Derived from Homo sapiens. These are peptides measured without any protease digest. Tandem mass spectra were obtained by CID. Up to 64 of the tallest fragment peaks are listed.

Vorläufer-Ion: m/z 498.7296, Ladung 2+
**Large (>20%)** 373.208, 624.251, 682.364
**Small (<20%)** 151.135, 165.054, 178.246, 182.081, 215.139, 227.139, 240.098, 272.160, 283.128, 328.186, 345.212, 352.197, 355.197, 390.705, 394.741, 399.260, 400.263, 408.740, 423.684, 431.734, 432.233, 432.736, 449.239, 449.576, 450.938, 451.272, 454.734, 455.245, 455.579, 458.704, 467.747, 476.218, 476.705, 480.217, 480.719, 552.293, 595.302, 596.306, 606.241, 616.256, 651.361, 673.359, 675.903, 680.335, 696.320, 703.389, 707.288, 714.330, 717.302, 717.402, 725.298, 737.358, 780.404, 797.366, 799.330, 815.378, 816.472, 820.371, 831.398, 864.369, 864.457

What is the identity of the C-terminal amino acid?
Y (tyrosine).

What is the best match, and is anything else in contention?
SALTPDETY, confident

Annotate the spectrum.
182.08 = y(1); 215.14 = LT internal; 272.16 = b(3); 283.13 = y(2); 345.21 = a(4); 355.20 = b(4)-18; 373.21 = b(4); 606.24 = y(5)-18; 624.25 = y(5); 696.32 = b(7)-18; 707.29 = y(6)-18; 714.33 = b(7); 725.30 = y(6); 797.37 = b(8)-18; 815.38 = b(8); 820.37 = y(7)-18

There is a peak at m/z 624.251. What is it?
Assignment for m/z 624.251: y(5), i.e. the last 5 residues (PDETY), charge 1+.